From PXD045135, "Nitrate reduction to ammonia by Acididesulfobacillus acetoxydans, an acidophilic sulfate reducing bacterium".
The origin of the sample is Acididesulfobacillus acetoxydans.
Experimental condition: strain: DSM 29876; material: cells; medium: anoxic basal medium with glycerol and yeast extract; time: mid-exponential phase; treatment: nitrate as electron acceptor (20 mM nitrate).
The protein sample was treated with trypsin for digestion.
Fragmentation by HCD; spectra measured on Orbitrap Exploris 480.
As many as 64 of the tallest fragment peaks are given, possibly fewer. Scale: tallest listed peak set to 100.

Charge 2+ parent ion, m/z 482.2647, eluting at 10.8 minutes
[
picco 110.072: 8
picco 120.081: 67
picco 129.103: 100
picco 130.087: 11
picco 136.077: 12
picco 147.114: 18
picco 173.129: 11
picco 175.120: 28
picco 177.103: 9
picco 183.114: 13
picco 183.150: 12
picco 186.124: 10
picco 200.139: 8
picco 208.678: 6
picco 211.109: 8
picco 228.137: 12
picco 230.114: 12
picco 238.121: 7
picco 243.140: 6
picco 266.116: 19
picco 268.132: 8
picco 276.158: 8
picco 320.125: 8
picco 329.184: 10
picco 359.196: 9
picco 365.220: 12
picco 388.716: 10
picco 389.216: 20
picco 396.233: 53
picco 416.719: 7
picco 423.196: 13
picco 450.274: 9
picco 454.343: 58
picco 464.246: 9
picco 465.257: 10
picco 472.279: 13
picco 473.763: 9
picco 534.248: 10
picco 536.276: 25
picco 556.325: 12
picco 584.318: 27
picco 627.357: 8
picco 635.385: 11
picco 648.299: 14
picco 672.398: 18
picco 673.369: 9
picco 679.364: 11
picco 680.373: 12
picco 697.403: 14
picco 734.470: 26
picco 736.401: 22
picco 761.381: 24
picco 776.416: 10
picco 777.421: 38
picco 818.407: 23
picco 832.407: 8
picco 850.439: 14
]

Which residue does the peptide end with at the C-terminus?
Lysine (K)

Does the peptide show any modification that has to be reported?
Yes, modified as follows: oxidation on M6.

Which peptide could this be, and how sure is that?
- LNTVIM(+15.99)EK: confident, 99%

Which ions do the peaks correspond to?
y1-H2O = 129.10, y1-NH3 = 130.09, y1 = 147.11, a2 = 200.14, b2-NH3 = 211.11, b2 = 228.14, y2 = 276.16, b3 = 329.18, y3-CH4SO = 359.20, y7-H2O++ = 416.72, y3 = 423.20, y4-CH4SO = 472.28, y4 = 536.28, y6-CH4SO = 672.40, y6 = 736.40, y7 = 850.44

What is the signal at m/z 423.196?
At m/z 423.196: y3, corresponding to the last 3 residues (MEK), charge 1+.

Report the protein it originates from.
Phosphate propanoyltransferase (DEACI_1946, A0A8S0WGY3), residues 395 to 402.

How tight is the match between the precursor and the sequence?
Calculation gives m/z 482.2626, hence an error of +4.3 ppm.

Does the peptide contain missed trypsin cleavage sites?
Zero.